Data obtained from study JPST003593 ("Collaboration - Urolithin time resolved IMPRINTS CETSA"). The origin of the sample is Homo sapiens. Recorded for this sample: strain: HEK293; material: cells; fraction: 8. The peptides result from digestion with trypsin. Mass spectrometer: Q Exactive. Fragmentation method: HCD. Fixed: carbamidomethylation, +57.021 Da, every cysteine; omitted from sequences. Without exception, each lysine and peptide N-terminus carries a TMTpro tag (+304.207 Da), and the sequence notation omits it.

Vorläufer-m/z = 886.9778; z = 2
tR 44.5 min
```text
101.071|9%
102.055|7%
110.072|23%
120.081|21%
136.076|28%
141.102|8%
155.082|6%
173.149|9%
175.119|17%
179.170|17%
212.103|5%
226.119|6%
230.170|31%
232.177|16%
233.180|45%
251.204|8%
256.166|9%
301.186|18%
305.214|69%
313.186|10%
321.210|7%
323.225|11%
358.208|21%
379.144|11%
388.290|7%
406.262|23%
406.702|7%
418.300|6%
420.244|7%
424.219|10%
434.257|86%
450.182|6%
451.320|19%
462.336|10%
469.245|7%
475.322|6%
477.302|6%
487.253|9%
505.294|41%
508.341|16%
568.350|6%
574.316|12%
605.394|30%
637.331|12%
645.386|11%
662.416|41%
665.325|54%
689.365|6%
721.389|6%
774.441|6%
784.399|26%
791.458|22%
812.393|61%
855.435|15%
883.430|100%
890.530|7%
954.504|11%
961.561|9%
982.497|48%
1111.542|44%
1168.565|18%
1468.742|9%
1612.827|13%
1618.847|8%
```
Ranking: not identified
Observed mass: 1771.941 Da